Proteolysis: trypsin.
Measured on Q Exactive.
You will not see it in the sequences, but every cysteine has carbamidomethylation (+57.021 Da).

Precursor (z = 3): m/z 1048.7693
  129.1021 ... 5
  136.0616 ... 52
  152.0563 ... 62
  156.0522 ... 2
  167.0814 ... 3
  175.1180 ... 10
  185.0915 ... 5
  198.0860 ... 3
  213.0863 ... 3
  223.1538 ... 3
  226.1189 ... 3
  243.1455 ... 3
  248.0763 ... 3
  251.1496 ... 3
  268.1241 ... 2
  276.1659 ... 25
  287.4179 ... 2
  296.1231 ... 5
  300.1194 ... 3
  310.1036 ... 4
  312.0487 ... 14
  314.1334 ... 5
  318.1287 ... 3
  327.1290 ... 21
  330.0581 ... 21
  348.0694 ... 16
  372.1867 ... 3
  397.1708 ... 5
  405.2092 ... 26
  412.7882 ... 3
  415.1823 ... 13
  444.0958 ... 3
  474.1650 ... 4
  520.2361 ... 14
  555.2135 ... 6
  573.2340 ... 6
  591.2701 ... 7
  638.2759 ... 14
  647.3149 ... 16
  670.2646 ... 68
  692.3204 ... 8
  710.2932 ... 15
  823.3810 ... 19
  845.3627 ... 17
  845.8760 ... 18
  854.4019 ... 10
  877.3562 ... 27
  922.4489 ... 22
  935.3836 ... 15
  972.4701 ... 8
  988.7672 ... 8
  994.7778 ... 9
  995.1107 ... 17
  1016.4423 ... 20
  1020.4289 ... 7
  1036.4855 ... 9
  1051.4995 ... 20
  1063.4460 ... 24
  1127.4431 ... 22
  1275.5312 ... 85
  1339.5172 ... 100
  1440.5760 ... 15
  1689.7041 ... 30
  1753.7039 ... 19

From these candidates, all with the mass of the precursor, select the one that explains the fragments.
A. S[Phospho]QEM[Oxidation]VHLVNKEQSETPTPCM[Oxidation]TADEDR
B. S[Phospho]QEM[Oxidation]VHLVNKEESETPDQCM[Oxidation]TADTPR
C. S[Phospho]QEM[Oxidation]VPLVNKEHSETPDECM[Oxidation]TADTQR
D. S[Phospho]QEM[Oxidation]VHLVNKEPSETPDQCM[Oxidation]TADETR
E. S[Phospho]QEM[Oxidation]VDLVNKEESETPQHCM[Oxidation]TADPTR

Answer: D

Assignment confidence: 99%
Labelled peaks:
  175.1180 y1+
  276.1659 y2+
  405.2092 y3+
  520.2361 y4+
  591.2701 y5+
  692.3204 y6+
  1127.4431 y9+
  1339.5172 y11+
  670.2646 y11++
  1440.5760 y12+
  1753.7039 y15+
  877.3562 y15++
  1020.4289 b8+
  935.3836 y8-CH4SO+
  1063.4460 y9-CH4SO+
  555.2135 y9-H2O++
  1275.5312 y11-CH4SO+
  1689.7041 y15-CH4SO+
  198.0860 b2-H3PO4+
  327.1290 b3-H3PO4+
  474.1650 b4-H3PO4+
  573.2340 b5-H3PO4+
  710.2932 b6-H3PO4+
  823.3810 b7-H3PO4+
  922.4489 b8-H3PO4+
  1036.4855 b9-H3PO4+
  647.3149 b11-H3PO4++
  854.4019 b15-H3PO4++
  167.0814 internal PS-H2O
  185.0915 internal PS
  213.0863 internal PD
  223.1538 internal HL-CO
  243.1455 internal NK
  251.1496 internal HL
  296.1231 internal EPS-H2O
  300.1194 internal SET-H2O
  314.1334 internal EPS
  318.1287 internal SET
  372.1867 internal NKE
  415.1823 internal PSET